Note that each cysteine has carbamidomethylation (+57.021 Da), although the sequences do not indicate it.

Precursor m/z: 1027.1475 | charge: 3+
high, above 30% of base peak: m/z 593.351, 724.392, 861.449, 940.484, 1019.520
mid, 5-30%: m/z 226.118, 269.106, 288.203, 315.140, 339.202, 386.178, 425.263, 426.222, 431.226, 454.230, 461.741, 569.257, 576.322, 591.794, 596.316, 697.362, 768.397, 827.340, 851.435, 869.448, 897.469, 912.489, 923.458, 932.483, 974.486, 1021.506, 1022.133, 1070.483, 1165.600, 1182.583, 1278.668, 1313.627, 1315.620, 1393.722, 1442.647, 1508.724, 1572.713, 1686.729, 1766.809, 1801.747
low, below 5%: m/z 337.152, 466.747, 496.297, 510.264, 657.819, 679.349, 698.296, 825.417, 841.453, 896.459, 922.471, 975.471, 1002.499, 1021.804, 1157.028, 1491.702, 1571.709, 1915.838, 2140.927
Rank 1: [+43.0058]-DRAPLTATAPQLDDEEMYSAHMPAHLR [near certain]
Precursor mass error: -2.6 ppm | Intensity explained: 89% | From protein: Marginal zone B- and B1-cell-specific protein (MZB1, Q8WU39) | Protein positions: 23-49 | Protein's organism: Homo sapiens | Precursor neutral mass: 3078.421 Da
Explained peaks: [(226.118, "internal PQ"), (269.106, "internal HM"), (288.203, "y2"), (315.140, "b2"), (339.202, "internal PQL"), (386.178, "b3"), (425.263, "y3"), (426.222, "b8-H2O^2+"), (431.226, "y7^2+"), (454.230, "internal PQLD"), (461.741, "b9-H2O^2+"), (466.747, "y8^2+"), (496.297, "y4"), (510.264, "y9^2+"), (569.257, "internal PQLDD"), (576.322, "y5-NH3"), (591.794, "y10^2+"), (593.351, "y5"), (596.316, "b5"), (679.349, "b6-H2O"), (697.362, "b6"), (698.296, "internal PQLDDE"), (724.392, "y6"), (768.397, "b7"), (841.453, "a8"), (851.435, "b8-H2O"), (861.449, "y7"), (869.448, "b8"), (912.489, "a9"), (922.471, "b9-H2O"), (923.458, "b9-NH3"), (932.483, "y8"), (940.484, "b9"), (1002.499, "y9-NH3"), (1019.520, "y9"), (1070.483, "y18^2+"), (1165.600, "b11"), (1182.583, "y10"), (1278.668, "b12"), (1313.627, "y11"), (1393.722, "b13"), (1442.647, "y12"), (1491.702, "b14-NH3"), (1508.724, "b14"), (1571.709, "y13"), (1686.729, "y14"), (1766.809, "b16"), (1801.747, "y15")]

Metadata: Organism: Homo sapiens. Recorded for this sample: material: lung tissue; clinical group: lung squamous cell carcinoma tumor; method: label-free LC-MS/MS, Q Exactive, basic reversed-phase fractionation; fraction: bRPLC fraction 06. Fragmentation = HCD.